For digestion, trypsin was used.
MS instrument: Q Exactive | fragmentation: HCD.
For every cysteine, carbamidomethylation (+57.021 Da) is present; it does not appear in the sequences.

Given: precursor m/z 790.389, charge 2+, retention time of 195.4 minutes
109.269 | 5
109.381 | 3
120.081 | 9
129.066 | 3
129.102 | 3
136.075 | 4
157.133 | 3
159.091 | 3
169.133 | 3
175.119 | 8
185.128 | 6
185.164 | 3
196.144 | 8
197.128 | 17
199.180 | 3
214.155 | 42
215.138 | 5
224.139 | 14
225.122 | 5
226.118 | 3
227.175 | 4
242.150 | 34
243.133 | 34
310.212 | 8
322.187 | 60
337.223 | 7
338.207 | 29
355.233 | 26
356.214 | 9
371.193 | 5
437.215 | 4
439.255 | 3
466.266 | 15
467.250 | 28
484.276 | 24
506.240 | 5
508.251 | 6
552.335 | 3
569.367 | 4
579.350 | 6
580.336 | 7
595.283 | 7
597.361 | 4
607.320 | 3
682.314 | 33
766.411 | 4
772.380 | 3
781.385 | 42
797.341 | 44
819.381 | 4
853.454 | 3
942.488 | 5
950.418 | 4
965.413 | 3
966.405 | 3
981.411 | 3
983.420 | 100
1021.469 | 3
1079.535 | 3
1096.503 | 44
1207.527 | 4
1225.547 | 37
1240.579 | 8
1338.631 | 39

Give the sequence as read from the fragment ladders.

The precursor appears at m/z 790.389 with charge 2+; its neutral mass is 1578.763 Da.

y ladder, starting at 19.018 for water plus a proton, read from the C-terminus:
y1 175.119: +156.101 = R
y2 322.187: +147.068 = F
y3 437.215: +115.028 = D
y4 508.251: +71.036 = A
y5 595.283: +87.032 = S
y6 682.314: +87.031 = S
y7 797.341: +115.027 = D
y8 983.420: +186.079 = W
y9 1096.503: +113.083 = L/I
y10 1225.547: +129.044 = E
y11 1338.631: +113.084 = L/I
From the last y ion to the intact peptide (MH+): 241.14 = a gap consistent with L/I + Q

Series: b; read from: N-terminus; start: a proton (1.007):
b2 242.150: +241.143 = a gap consistent with L/I + Q
b3 355.233: +113.083 = L/I
b4 484.276: +129.043 = E
b5 597.361: +113.085 = L/I

The steps fix <241.143>LELWDSSADFR, where a mass stands for residues that they leave open. Each L may be isoleucine.

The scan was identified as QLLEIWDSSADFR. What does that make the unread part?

241.143 = QL (calculated 241.143)
Its calculated mass is 1578.768 Da, and the precursor gives 1578.763.

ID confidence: 99%
Fragment matches: [(175.119, "y1"), (322.187, "y2"), (437.215, "y3"), (508.251, "y4"), (595.283, "y5"), (682.314, "y6"), (797.341, "y7"), (983.420, "y8"), (1096.503, "y9"), (1225.547, "y10"), (1338.631, "y11"), (242.150, "b2"), (355.233, "b3"), (484.276, "b4"), (597.361, "b5"), (965.413, "y8-H2O"), (1207.527, "y10-H2O"), (224.139, "b2-H2O"), (225.122, "b2-NH3"), (337.223, "b3-H2O"), (338.207, "b3-NH3"), (466.266, "b4-H2O"), (467.250, "b4-NH3"), (579.350, "b5-H2O"), (580.336, "b5-NH3"), (766.411, "b6-NH3"), (1240.579, "b11-H2O"), (214.155, "a2"), (569.367, "a5"), (781.385, "precursor-H2O++"), (199.180, "LL-CO internal"), (215.138, "LE-CO internal"), (227.175, "LL internal"), (243.133, "LE internal"), (120.081, "Imm-F"), (159.091, "Imm-W")]